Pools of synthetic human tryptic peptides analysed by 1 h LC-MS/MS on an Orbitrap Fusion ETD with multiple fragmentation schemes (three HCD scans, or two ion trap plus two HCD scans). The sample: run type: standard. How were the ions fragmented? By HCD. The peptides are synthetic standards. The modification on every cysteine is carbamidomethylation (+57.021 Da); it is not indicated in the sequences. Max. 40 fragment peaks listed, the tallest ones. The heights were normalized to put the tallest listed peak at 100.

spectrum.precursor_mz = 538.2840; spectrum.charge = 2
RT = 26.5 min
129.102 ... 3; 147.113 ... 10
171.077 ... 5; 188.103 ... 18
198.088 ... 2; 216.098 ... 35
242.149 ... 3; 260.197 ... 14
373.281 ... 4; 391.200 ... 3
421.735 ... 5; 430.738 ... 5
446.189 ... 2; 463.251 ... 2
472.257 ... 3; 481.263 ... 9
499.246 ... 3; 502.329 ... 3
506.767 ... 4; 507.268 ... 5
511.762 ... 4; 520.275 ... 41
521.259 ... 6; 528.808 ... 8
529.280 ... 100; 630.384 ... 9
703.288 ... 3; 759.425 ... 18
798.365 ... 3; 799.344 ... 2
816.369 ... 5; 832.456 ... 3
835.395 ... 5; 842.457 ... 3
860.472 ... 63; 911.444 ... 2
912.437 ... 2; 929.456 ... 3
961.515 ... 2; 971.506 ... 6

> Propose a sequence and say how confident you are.
1. NTTEQEILK - almost certain

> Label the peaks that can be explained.
129.102 [y(1)-H2O] | 147.113 [y(1)] | 188.103 [a(2)] | 198.088 [b(2)-H2O] | 216.098 [b(2)] | 260.197 [y(2)] | 373.281 [y(3)] | 421.735 [y(7)-H2O²⁺] | 430.738 [y(7)²⁺] | 446.189 [b(4)] | 472.257 [y(8)-H2O²⁺] | 481.263 [y(8)²⁺] | 502.329 [y(4)] | 529.280 [parent-H2O²⁺] | 630.384 [y(5)] | 703.288 [b(6)] | 759.425 [y(6)] | 798.365 [b(7)-H2O] | 799.344 [b(7)-NH3] | 816.369 [b(7)] | 842.457 [y(7)-H2O] | 860.472 [y(7)] | 911.444 [b(8)-H2O] | 912.437 [b(8)-NH3] | 929.456 [b(8)] | 961.515 [y(8)]

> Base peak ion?
The m/z 529.280 peak is parent-H2O²⁺, meaning the whole peptide after loss of water.

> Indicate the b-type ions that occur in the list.
b2, b4, b6, b7 and b8.